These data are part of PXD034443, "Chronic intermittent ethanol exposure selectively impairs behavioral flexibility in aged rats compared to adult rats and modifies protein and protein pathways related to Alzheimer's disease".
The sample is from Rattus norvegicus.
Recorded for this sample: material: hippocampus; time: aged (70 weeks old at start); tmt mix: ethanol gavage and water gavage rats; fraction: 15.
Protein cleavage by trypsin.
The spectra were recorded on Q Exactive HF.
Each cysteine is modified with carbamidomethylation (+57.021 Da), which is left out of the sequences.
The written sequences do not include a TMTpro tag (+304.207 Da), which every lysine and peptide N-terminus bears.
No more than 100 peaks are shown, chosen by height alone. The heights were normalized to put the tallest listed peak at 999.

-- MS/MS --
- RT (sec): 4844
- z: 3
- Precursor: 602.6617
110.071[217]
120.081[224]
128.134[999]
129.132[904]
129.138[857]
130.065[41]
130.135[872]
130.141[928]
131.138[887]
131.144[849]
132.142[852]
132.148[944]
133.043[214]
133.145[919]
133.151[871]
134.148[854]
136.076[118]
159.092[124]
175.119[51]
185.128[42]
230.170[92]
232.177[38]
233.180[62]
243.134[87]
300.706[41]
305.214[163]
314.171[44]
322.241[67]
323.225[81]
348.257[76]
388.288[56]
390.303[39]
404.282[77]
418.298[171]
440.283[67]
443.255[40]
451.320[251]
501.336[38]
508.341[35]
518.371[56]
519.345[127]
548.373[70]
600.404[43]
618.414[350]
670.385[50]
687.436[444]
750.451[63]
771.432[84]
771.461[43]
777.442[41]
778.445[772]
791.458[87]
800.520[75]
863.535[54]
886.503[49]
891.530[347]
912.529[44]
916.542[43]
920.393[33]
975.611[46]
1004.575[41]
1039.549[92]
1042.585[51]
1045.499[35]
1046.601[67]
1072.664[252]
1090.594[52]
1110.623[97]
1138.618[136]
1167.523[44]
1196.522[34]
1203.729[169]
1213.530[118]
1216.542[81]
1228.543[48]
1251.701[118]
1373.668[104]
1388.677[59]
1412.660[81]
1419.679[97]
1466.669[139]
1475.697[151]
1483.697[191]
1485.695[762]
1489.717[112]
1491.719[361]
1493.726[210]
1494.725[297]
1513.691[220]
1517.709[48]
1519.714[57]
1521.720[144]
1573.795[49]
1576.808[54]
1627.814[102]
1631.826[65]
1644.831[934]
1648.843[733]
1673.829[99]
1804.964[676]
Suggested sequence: unidentified
Observed mass: 1804.963 Da